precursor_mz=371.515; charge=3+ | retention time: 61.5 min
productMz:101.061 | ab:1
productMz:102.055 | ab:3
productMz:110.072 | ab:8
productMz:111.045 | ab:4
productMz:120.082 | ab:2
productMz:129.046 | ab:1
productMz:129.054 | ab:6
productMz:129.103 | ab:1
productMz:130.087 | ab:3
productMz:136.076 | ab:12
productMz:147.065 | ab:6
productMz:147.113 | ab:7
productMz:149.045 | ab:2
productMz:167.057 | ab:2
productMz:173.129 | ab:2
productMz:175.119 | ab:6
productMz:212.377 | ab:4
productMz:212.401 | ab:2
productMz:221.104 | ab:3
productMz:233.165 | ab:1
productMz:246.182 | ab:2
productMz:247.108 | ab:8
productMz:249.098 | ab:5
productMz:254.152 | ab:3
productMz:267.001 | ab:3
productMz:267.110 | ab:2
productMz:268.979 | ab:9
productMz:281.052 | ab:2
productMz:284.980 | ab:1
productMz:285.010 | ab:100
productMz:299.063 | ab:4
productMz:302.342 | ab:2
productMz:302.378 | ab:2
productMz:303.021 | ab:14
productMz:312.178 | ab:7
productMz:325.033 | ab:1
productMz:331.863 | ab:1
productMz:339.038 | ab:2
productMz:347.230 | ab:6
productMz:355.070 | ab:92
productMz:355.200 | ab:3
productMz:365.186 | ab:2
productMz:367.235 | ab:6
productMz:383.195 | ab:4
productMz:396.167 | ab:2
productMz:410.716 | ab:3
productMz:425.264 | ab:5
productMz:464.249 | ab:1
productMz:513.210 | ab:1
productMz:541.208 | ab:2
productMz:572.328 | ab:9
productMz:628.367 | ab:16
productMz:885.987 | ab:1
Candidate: (pyro)-QYEHFIHR (prob. 99%)
Molecular formula: C52H69N15O13; Calculated mass: 1111.5199 Da; Intensity explained: 18%; Bonds covered: 5 of 7; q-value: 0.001; Protein match: Malate dehydrogenase, peroxisomal (MDH3, P32419); Organism: Saccharomyces cerevisiae; Neutral mass: 1111.523 Da; Order taken from the database: Q1-E3
Annotated peaks: 175.119 = y1; 312.178 = y2; 425.264 = y3; 572.328 = y4; 355.200 = y5++; 541.208 = b4; 410.716 = y6-H2O++; 247.108 = a2; 513.210 = a4; 102.055 = imm(E); 110.072 = imm(H); 120.082 = imm(F); 136.076 = imm(Y)

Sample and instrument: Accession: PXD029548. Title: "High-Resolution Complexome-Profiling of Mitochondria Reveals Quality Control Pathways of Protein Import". Origin (species): Saccharomyces cerevisiae. Complexome profiling of yeast mitochondria: digitonin-solubilised mitochondrial protein assemblies were separated by blue native gel electrophoresis, the gel lane was cryo-sliced into 0.3 mm slices and each slice was analysed by quantitative LC-MS to build abundance-mass profiles for the mitochondrial proteome. The profiles were used to find assemblies and quality-control factors at the protein import gate. Experimental condition: material: isolated mitochondria; extract: digitonin-solubilised protein complexes, blue native gel slice; fraction: gel slice 113. The proteins were cleaved with trypsin. MS used: Orbitrap Exploris 480.